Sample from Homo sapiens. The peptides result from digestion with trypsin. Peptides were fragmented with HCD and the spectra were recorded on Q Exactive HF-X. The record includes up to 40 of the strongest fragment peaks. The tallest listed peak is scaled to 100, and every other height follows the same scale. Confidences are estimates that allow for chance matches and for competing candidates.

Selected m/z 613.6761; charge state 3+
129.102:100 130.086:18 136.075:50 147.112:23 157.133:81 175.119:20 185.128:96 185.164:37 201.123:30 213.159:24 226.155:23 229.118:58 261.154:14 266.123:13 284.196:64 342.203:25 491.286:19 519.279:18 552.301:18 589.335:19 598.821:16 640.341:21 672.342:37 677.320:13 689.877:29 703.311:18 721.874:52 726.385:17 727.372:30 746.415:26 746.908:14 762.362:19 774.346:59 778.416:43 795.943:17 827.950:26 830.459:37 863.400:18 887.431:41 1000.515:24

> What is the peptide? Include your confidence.
ALVIVM(+15.99)GKEGVHGGTLNK
Match confidence: high, 99%

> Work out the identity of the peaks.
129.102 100 y1-H2O+
130.086 18 y1-NH3+
136.075 50 ?
147.112 23 y1+
157.133 81 a2+
175.119 20 ?
185.128 96 b2+
185.164 37 ?
201.123 30 ?
213.159 24 ?
226.155 23 ?
229.118 58 ?
261.154 14 y2+
266.123 13 ?
284.196 64 b3+
342.203 25 ?
491.286 19 ?
519.279 18 y15+++
552.301 18 y16+++
589.335 19 y6+
598.821 16 y12++
640.341 21 y13-CH4SO++
672.342 37 y13++
677.320 13 ?
689.877 29 y14-CH4SO++
703.311 18 ?
721.874 52 y14++
726.385 17 y7+
727.372 30 ?
746.415 26 y15-CH4SO++
746.908 14 ?
762.362 19 ?
774.346 59 ?
778.416 43 y15++
795.943 17 ?
827.950 26 y16++
830.459 37 ?
863.400 18 ?
887.431 41 ?
1000.515 24 ?